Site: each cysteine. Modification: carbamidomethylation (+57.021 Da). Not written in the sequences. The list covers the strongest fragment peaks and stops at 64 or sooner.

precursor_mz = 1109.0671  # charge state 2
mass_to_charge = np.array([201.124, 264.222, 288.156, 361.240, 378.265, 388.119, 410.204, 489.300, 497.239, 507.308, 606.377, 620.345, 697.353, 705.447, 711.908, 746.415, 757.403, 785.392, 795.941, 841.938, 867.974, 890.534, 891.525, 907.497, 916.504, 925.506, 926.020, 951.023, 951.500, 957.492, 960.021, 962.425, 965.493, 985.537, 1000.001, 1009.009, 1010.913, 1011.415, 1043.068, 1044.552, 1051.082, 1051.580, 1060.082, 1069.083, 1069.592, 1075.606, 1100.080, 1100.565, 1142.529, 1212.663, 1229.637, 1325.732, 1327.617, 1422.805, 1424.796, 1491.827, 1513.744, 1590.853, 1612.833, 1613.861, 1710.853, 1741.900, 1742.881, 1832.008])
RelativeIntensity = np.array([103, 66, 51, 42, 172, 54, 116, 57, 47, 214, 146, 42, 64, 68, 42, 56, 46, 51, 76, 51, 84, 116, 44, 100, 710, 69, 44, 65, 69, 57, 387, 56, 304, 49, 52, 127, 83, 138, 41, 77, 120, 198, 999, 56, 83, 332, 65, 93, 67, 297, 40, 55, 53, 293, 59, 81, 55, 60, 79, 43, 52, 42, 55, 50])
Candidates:
- TVSPGSVS(+79.97)PIHGQGQVVENLK(+4.03), confident
Modifications: phosphorylation on S8 and a SILAC label on K21
Molecular formula: C92H150[2H]4N27O34P
Monoisotopic mass: 2216.1140 Da
Intensity explained: 70%
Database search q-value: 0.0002
From protein: Intersectin-2 (ITSN2, Q9NZM3)
Location: 882-902
Protein's organism: Homo sapiens
Precursor neutral mass: 2216.120 Da
Order taken from the database: T1-V2, P4-S8, P9-I10, G12-Q13, G14-Q15, L20-K21
Fragment ions: 201.12: b2, 264.22: y2, 288.16: b3, 361.24: y3-NH3, 378.27: y3, 489.30: y4-H2O, 507.31: y4, 606.38: y5, 697.35: b8-H3PO4, 705.45: y6, 711.91: y13++, 746.42: y14-H3PO4++, 867.97: y17-H3PO4++, 890.53: y8, 907.50: b10-H3PO4, 916.50: y18-H3PO4++, 960.02: y19-H3PO4++, 965.49: y18++, 1000.00: y19-H2O++, 1009.01: y19++, 1044.55: b11-H3PO4, 1060.08: p-H3PO4++, 1075.61: y10, 1142.53: b11, 1212.66: y11, 1229.64: b13-H3PO4, 1327.62: b13, 1422.81: y13, 1491.83: y14-H3PO4, 1741.90: b18-H3PO4, 1832.01: y18-H3PO4

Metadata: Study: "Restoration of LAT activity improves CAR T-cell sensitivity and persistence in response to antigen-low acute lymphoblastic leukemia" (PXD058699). Source organism: Homo sapiens. Sample conditions: strain: Jurkat (CD22BBz CAR clone) co-incubated with NALM6; material: cells; time: 15 min co-incubation; extract: phosphopeptides (TiO2 and Fe-NTA enrichment); fraction: high pH fraction 6. The digestion used trypsin. Recorded with HCD fragmentation (instrument: Q Exactive HF-X).